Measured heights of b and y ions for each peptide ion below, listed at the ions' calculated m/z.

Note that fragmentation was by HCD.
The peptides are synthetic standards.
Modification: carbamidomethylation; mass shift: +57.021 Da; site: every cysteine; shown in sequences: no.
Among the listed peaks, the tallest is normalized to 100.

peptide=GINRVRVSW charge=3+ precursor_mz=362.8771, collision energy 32
646.367 / 12% y5; 547.299 / 7% y4; 515.301 / 5% y8²⁺; 458.759 / 100% y7²⁺; 441.767 / 10% b8²⁺;
441.257 / 10% b4; 398.251 / 3% b7²⁺; 348.717 / 33% b6²⁺; 292.129 / 8% y2; 205.097 / 19% y1;
171.113 / 9% b2

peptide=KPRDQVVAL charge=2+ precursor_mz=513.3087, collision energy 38
897.515 / 19% y8; 894.516 / 16% b8; 823.478 / 37% b7; 800.462 / 2% y7; 724.410 / 100% b6;
625.342 / 43% b5; 497.283 / 12% b4; 447.761 / 7% b8²⁺; 412.243 / 27% b7²⁺; 382.256 / 4% b3;
362.709 / 78% b6²⁺; 313.174 / 28% b5²⁺; 302.207 / 1% y3; 249.145 / 1% b4²⁺; 226.155 / 1% b2;
203.139 / 51% y2; 132.102 / 49% y1

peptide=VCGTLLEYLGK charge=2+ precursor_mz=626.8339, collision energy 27
1153.592 / 17% y10; 1049.534 / 1% b9; 993.562 / 100% y9; 936.540 / 11% y8; 835.492 / 19% y7;
773.386 / 2% b7; 722.408 / 25% y6; 644.344 / 1% b6; 609.324 / 20% y5; 577.300 / 39% y10²⁺;
531.260 / 2% b5; 480.282 / 14% y4; 418.250 / 1% y7²⁺; 418.175 / 5% b4; 317.218 / 9% y3;
317.128 / 6% b3; 260.106 / 51% b2; 204.134 / 15% y2; 147.113 / 2% y1

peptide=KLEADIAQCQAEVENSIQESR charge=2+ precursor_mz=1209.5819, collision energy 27
1861.871 / 31% y16; 1748.787 / 91% y15; 1677.750 / 41% y14; 1585.753 / 15% b14; 1549.691 / 75% y13;
1456.710 / 40% b13; 1389.661 / 23% y12; 1357.642 / 45% b12; 1261.602 / 47% y11; 1228.599 / 20% b11;
1190.565 / 47% y10; 1157.562 / 43% b10; 1145.534 / 22% y20²⁺; 1088.992 / 13% y19²⁺; 1061.522 / 58% y9;
1029.503 / 27% b9; 962.454 / 81% y8; 869.473 / 56% b8; 833.411 / 54% y7; 741.414 / 60% b7;
719.368 / 25% y6; 670.377 / 86% b6; 632.336 / 21% y5; 557.293 / 100% b5; 519.252 / 56% y4;
442.266 / 19% b4; 391.194 / 35% y3; 371.229 / 31% b3; 262.151 / 41% y2; 175.119 / 26% y1

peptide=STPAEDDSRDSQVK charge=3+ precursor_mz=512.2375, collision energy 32
1249.566 / 5% y11; 1178.528 / 6% y10; 1049.486 / 6% y9; 934.459 / 3% y8; 819.432 / 8% y7;
673.813 / 100% y12²⁺; 625.286 / 76% y11²⁺; 589.768 / 30% y10²⁺; 576.299 / 3% y5; 525.247 / 9% y9²⁺;
467.733 / 9% y8²⁺; 461.272 / 7% y4; 410.220 / 66% y7²⁺; 246.181 / 8% y2; 189.087 / 25% b2;
147.113 / 17% y1

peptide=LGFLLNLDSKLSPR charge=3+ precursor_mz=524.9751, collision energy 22
1142.653 / 1% y10; 1101.630 / 1% b10; 1029.569 / 1% y9; 915.526 / 1% y8; 886.503 / 2% b8;
802.442 / 1% y7; 771.476 / 1% b7; 730.417 / 87% y13²⁺; 701.906 / 56% y12²⁺; 687.415 / 1% y6;
658.392 / 1% b6; 651.377 / 1% b12²⁺; 628.372 / 70% y11²⁺; 607.861 / 1% b11²⁺; 600.383 / 1% y5;
571.830 / 100% y10²⁺; 551.319 / 1% b10²⁺; 544.349 / 4% b5; 515.288 / 37% y9²⁺; 472.288 / 4% y4;
458.267 / 4% y8²⁺; 431.265 / 10% b4; 401.725 / 3% y7²⁺; 359.204 / 4% y3; 344.211 / 14% y6²⁺;
318.181 / 26% b3; 300.695 / 1% y5²⁺; 272.172 / 2% y2; 175.119 / 1% y1; 171.113 / 20% b2